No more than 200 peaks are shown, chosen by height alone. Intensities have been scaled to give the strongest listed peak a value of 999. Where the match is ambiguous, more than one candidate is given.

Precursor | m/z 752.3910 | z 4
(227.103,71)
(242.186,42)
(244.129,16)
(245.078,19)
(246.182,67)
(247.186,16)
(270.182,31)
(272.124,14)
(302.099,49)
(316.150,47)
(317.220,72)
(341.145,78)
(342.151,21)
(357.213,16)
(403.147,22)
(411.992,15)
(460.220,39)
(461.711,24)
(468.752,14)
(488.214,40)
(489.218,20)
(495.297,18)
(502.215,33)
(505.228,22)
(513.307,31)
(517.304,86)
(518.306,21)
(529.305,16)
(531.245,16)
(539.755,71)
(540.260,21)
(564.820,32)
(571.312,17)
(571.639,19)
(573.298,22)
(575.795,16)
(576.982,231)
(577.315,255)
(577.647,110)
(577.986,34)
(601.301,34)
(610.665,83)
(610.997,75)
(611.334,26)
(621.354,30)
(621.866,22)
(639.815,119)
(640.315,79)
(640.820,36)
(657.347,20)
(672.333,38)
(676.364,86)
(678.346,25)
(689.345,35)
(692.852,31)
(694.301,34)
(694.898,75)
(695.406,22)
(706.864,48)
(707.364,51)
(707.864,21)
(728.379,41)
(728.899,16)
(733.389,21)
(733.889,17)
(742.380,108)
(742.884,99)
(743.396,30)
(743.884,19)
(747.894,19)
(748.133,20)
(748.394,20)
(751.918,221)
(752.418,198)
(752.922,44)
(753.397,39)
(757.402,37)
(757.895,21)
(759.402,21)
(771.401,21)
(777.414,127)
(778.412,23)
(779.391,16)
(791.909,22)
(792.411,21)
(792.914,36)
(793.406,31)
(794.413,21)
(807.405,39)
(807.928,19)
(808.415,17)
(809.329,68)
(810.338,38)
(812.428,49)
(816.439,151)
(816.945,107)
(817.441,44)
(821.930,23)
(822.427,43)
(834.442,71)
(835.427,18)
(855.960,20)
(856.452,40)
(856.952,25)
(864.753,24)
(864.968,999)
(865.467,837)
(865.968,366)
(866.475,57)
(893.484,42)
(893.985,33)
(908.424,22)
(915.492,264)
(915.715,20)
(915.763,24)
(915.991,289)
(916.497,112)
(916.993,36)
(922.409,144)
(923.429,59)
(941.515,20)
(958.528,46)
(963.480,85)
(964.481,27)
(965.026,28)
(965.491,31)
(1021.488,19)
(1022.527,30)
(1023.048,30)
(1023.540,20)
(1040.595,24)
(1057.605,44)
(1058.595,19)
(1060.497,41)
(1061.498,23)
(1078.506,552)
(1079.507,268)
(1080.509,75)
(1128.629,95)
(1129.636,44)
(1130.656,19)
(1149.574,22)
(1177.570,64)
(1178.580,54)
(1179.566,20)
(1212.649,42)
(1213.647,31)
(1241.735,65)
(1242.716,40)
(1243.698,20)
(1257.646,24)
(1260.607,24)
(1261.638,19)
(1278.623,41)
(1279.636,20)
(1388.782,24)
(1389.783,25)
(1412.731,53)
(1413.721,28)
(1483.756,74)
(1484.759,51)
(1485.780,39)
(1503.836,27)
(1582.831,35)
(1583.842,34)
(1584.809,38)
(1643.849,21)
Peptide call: GVLKDYTGEDVTPENFLAVLRGDAEAVK (0.99)
Modifications: none
Chemical formula: C133H212N34O45
Precursor mass error: +0.1 ppm
Bond coverage: 19 of 27
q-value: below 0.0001
Labelled peaks: 246.182 y2, 317.220 y3, 517.304 y5, 689.345 y7, 958.528 y9, 1057.605 y10, 529.305 y10++, 1128.629 y11, 564.820 y11++, 1241.735 y12, 621.354 y12++, 1388.782 y13, 694.898 y13++, 816.439 y15++, 864.968 y16++, 576.982 y16+++, 915.492 y17++, 610.665 y17+++, 965.026 y18++, 1022.527 y19++, 270.182 b3, 513.307 b5, 676.364 b6, 777.414 b7, 834.442 b8, 963.480 b9, 1078.506 b10, 539.755 b10++, 1177.570 b11, 1278.623 b12, 639.815 b12++, 672.333 y7-NH3, 941.515 y9-NH3, 1485.780 y14-NH3, 743.396 y14-NH3++, 807.928 y15-NH3++, 855.960 y16-H2O++, 856.452 y16-NH3++, 495.297 b5-H2O, 759.402 b7-H2O, 1060.497 b10-H2O, 531.245 b10-NH3++, 1260.607 b12-H2O, 242.186 a3, 1149.574 a11, 747.894 parent-H2O++++, 748.133 parent-NH3++++, 227.103 internal-PE, 244.129 internal-KD, 245.078 internal-ED, 272.124 internal-AEA, 302.099 internal-GED, 316.150 internal-DVT, 341.145 internal-PEN, 357.213 internal-LKD, 403.147 internal-TGED, 488.214 internal-PENF, 601.301 internal-PENFL, 247.186 y2 iso1, 342.151 internal-PEN iso1, 489.218 internal-PENF iso1, 518.306 y5 iso1, 540.260 b10++ iso1, 577.315 y16+++ iso1, 577.647 y16+++ iso2, 577.986 y16+++ iso3, 610.997 y17+++ iso1, 611.334 y17+++ iso2, 640.315 b12++ iso1, 640.820 b12++ iso2, 695.406 y13++ iso1, 778.412 b7 iso1, 816.945 y15++ iso1, 817.441 y15++ iso2, 856.952 y16-NH3++ iso1, 865.467 y16++ iso1, 865.968 y16++ iso2, 866.475 y16++ iso3, 915.991 y17++ iso1, 916.497 y17++ iso2, 916.993 y17++ iso3, 964.481 b9 iso1, 965.491 b9 iso2, 1061.498 b10-H2O iso1, 1079.507 b10 iso1, 1080.509 b10 iso2, 1129.636 y11 iso1, 1178.580 b11 iso1, 1279.636 b12 iso1, 1389.783 y13 iso1

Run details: The biological source of the sample is Mus musculus. Digestion of the proteins employed trypsin. Data were collected with HCD fragmentation on Orbitrap Exploris 480.